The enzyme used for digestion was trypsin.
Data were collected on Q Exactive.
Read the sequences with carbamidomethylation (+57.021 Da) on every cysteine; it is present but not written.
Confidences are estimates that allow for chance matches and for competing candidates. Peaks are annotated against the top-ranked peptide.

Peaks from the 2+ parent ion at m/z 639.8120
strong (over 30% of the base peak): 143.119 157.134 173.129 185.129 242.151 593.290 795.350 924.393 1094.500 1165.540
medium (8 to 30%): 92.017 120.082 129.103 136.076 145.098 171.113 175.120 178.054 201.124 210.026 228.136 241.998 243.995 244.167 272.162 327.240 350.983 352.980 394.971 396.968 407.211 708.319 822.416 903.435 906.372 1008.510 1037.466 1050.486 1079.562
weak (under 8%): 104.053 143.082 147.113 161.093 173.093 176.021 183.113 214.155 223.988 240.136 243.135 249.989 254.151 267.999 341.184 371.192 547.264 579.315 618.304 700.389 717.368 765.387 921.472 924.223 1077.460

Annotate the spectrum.
Imm-M = 104.053 | internal-GI-CO = 143.119 | a2 = 157.134 | internal-GI = 171.113 | y1 = 175.120 | b2 = 185.129 | a3 = 214.155 | b3 = 242.151 | internal-IE = 243.135 | internal-AGIE = 371.192 | y3 = 407.211 | y4 = 593.290 | y5 = 708.319 | y6 = 795.350 | y7 = 924.393 | y9 = 1094.500 | y10 = 1165.540

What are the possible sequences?
IAGIESDWTMR, very strong
Another precursor seems to contribute: SIASVGWTSFPK/2 at m/z 640.34, with y1 = 147.113 | b2 = 201.124 | y2 = 244.167 | b3 = 272.162 | y5 = 579.315 | y7 = 822.416 | y10 = 1079.562